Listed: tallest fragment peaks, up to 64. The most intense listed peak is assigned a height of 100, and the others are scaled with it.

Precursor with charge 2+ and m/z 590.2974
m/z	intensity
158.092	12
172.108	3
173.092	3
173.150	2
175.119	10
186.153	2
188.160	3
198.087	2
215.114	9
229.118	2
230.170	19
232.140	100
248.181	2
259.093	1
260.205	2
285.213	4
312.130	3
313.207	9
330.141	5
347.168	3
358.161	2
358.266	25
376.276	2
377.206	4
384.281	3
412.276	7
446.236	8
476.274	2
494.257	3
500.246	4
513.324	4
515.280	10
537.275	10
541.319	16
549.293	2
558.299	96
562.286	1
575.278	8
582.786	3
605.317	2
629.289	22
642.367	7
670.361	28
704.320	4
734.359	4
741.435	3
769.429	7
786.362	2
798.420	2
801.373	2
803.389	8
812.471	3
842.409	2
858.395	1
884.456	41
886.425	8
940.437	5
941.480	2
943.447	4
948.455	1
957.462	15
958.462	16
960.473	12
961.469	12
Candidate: [TMT6plex]-M[Oxidation]VEEVDGR
Conf.: confident
PTMs: a TMT 6/10/11-plex tag on the N-terminus and oxidation on M1
Elemental formula: C45[13C]4H83N12[15N]O18S
Calculated monoisotopic mass: 1178.5804 Da
Error: -0.2 ppm
Matched intensity: 65%
Cleavages seen: 7 of 7
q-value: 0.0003
Protein match: protein-tyrosine-phosphatase (Ptprd, A0ABK0LD14)
Position in protein: 1062-1069
Taxon: Rattus norvegicus
Residues the ladder does not order: none
Fragment assignments:
158.092	12	y1-NH3
172.108	3	?
173.092	3	?
173.150	2	?
175.119	10	y1
186.153	2	?
188.160	3	?
198.087	2	?
215.114	9	y2-NH3
229.118	2	?
230.170	19	whole tag
232.140	100	y2
248.181	2	?
259.093	1	?
260.205	2	?
285.213	4	?
312.130	3	?
313.207	9	?
330.141	5	y3-NH3
347.168	3	y3
358.161	2	int. VEE
358.266	25	?
376.276	2	?
377.206	4	b1
384.281	3	?
412.276	7	b2-CH4SO
446.236	8	y4
476.274	2	b2
494.257	3	?
500.246	4	?
513.324	4	?
515.280	10	?
537.275	10	?
541.319	16	b3-CH4SO
549.293	2	?
558.299	96	prec-CH4SO^2
562.286	1	?
575.278	8	y5
582.786	3	?
605.317	2	b3
629.289	22	?
642.367	7	?
670.361	28	b4-CH4SO
704.320	4	y6
734.359	4	b4
741.435	3	?
769.429	7	b5-CH4SO
786.362	2	y7-NH3
798.420	2	?
801.373	2	?
803.389	8	y7
812.471	3	?
842.409	2	?
858.395	1	?
884.456	41	b6-CH4SO
886.425	8	?
940.437	5	?
941.480	2	b7-CH4SO
943.447	4	?
948.455	1	b6
957.462	15	?
958.462	16	?
960.473	12	?
961.469	12	?

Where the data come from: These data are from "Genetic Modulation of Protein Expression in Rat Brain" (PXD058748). organism=Rattus norvegicus. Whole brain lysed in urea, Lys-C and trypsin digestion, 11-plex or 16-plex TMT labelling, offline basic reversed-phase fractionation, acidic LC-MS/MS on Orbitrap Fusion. Recorded for this sample: material: whole brain. Enzymatic digestion was performed using trypsin. How were the spectra acquired? On Orbitrap Fusion, using HCD.